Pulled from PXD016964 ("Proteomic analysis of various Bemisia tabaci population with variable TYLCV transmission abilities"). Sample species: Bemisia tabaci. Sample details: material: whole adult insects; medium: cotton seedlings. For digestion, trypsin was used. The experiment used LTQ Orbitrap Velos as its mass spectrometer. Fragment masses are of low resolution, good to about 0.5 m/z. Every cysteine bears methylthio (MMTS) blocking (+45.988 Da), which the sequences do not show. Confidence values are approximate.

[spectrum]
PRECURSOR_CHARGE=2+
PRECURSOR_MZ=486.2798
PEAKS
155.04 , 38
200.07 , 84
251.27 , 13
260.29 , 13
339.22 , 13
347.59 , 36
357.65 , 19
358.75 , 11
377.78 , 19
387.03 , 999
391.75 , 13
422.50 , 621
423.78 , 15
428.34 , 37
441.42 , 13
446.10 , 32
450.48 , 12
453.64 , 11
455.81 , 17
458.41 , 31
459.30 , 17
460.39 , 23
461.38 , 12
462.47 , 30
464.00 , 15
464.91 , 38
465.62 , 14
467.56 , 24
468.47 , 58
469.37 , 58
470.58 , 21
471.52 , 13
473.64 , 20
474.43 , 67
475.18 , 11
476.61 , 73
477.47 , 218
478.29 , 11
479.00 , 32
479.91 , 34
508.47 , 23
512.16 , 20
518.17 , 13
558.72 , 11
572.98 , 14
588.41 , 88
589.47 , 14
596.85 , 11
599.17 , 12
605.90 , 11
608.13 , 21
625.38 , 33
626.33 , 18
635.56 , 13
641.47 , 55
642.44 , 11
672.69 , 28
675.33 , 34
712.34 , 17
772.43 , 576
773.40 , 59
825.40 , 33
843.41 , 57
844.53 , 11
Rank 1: GAAPSQLSLK
Match confidence: 0.99
Calculated monoisotopic mass: 970.5447 Da | Cleavages seen: 6 of 9 | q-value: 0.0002
Annotated peaks:
ion	m/z
y4	460.39
y5 +Q	588.41
y6 +S	675.33
y7 +P	772.43
y7 2+	387.03
y8 +A	843.41
y8 2+	422.50
b3 +GAA	200.07
b6 +PSQ	512.16
b7 +L	625.38
b7-NH3	608.13
precursor-H2O 2+	477.47
y5 isotope	589.47
b7 isotope	626.33
y7 isotope	773.40
y8 isotope	844.53